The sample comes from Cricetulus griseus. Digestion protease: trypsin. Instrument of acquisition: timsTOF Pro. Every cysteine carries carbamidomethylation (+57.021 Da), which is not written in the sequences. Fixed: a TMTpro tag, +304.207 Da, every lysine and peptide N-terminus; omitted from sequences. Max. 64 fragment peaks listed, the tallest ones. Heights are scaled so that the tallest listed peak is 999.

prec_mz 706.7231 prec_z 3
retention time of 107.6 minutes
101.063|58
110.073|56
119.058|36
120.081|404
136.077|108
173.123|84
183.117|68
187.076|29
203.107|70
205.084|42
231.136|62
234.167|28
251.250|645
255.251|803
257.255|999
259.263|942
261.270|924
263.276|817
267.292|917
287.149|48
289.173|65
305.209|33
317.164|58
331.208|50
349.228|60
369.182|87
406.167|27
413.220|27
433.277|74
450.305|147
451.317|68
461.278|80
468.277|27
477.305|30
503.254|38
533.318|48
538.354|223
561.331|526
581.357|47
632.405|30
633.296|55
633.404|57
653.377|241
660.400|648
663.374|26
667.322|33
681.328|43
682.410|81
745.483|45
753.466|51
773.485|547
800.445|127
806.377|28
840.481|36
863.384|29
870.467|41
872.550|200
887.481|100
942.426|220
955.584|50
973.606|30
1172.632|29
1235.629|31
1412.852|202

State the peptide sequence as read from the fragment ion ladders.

Precursor m/z = 706.7231, charge = 3+, neutral mass = 2117.147 Da.

Take water plus a proton (19.018) as the start and read the y series from the C-terminus:
y1 451.317: +432.299 = K(+304.21)
y2 538.354: +87.037 = S
y3 653.377: +115.023 = D
y4 800.445: +147.068 = F
y5 887.481: +87.036 = S
Last y -> MH+ (whole peptide): 1230.67 = a gap, not read here

Reading from the N-terminal end, the b series starts at a proton (1.007):
b1 433.277: +432.270 = Q with the terminal +304.21
b2 561.331: +128.054 = Q
b3 660.400: +99.069 = V
b4 773.485: +113.085 = L/I
b5 872.550: +99.065 = V
b6 973.606: +101.056 = T

Across the two ladders, b 973.606 to the complement of y 887.481: 258.08 = a gap consistent with E + E

From these steps alone: QQVLVT[258.08 Da]SFDSK. L stands for leucine or isoleucine, which have the same mass.

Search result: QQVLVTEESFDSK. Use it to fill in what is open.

EE accounts for the 258.08 gap (calc. 258.085).
The peptide's calculated mass is 2117.150 Da.

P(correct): 0.99
Annotated peaks: 660.400 is b3; 773.485 is b4; 561.331 is b2; 120.081 is Imm-F; 653.377 is y3; 538.354 is y2; 872.550 is b5; 800.445 is y4; 887.481 is y5; 433.277 is b1; 451.317 is y1; 955.584 is b6-H2O; 870.467 is y5-NH3; 632.405 is a3; 973.606 is b6